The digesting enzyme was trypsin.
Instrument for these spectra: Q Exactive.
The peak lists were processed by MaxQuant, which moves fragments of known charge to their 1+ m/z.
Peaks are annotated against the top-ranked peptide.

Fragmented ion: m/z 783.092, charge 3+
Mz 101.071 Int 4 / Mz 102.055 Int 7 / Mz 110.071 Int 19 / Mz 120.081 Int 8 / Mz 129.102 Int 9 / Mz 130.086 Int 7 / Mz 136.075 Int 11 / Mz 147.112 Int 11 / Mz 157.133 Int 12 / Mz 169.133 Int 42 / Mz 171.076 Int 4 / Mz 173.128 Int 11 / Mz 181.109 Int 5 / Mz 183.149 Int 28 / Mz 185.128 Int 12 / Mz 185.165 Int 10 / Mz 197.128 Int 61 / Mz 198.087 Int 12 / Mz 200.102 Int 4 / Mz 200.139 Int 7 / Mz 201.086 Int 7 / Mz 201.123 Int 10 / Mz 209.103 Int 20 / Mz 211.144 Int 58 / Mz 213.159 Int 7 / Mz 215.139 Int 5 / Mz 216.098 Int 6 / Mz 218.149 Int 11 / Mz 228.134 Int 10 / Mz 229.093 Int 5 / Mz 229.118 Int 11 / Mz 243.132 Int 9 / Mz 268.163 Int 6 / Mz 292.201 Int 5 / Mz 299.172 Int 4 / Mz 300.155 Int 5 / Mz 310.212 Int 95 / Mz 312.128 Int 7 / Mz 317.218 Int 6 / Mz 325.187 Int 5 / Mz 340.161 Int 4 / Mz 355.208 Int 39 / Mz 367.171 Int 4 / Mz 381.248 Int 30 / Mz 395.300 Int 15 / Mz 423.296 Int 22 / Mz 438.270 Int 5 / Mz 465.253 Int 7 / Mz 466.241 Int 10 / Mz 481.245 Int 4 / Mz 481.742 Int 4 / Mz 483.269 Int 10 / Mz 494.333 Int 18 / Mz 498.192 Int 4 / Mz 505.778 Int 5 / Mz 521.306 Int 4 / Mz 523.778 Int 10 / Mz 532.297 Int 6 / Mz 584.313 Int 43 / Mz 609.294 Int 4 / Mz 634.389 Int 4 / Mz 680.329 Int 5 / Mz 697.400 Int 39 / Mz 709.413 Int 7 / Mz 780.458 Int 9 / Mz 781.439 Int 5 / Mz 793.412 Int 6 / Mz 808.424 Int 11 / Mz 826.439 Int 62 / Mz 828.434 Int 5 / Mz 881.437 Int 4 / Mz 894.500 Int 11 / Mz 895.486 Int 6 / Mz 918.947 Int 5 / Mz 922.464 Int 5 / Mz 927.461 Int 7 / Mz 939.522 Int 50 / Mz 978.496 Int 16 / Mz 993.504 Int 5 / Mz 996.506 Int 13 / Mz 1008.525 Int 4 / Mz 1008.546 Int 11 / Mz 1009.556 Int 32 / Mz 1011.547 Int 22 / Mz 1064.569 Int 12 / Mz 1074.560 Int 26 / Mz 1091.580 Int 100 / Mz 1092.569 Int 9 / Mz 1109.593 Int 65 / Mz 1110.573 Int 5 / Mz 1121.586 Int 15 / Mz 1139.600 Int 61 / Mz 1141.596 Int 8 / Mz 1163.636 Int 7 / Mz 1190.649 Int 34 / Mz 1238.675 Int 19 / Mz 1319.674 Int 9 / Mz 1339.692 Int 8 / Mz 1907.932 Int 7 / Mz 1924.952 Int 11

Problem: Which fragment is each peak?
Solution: 147.112 [y1], 218.149 [y2], 355.208 [y3], 483.269 [y4], 584.313 [y5], 697.400 [y6], 826.439 [y7], 939.522 [y8], 1139.600 [y10], 1238.675 [y11], 927.461 [y18++], 1924.952 [y19], 211.144 [b2], 310.212 [b3], 423.296 [b4], 494.333 [b5], 780.458 [b9], 894.500 [b10], 1008.546 [b11], 1109.593 [b12], 129.102 [y1-H2O], 130.086 [y1-NH3], 200.139 [y2-H2O], 201.123 [y2-NH3], 465.253 [y4-H2O], 466.241 [y4-NH3], 808.424 [y7-H2O], 1121.586 [y10-H2O], 918.947 [y18-NH3++], 1907.932 [y19-NH3], 292.201 [b3-H2O], 634.389 [b7-H2O], 1091.580 [b12-H2O], 1092.569 [b12-NH3], 1190.649 [b13-H2O], 183.149 [a2], 395.300 [a4], 157.133 [int IA-CO], 169.133 [int PV-CO], 181.109 [int HA-CO], 185.128 [int IA], 185.165 [int VI-CO], 197.128 [int PV], 198.087 [int NT-H2O], 201.086 [int EA], 209.103 [int HA], 213.159 [int VI], 215.139 [int LT], 216.098 [int NT], 229.093 [int NN], 229.118 [int VE], 243.132 [int IE], 300.155 [int VEA], 367.171 [int TQH], 381.248 [int PVIA], 438.270 [int PVIAG], 101.071 [imm(Q)], 102.055 [imm(E)], 110.071 [imm(H)]

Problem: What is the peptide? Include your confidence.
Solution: IPVIAGTGANNTVEAIELTQHAK - 0.99

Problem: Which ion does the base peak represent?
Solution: Ion b12-H2O is the peak at m/z 1091.580: the first 12 residues (IPVIAGTGANNT), charge 1+ after loss of water.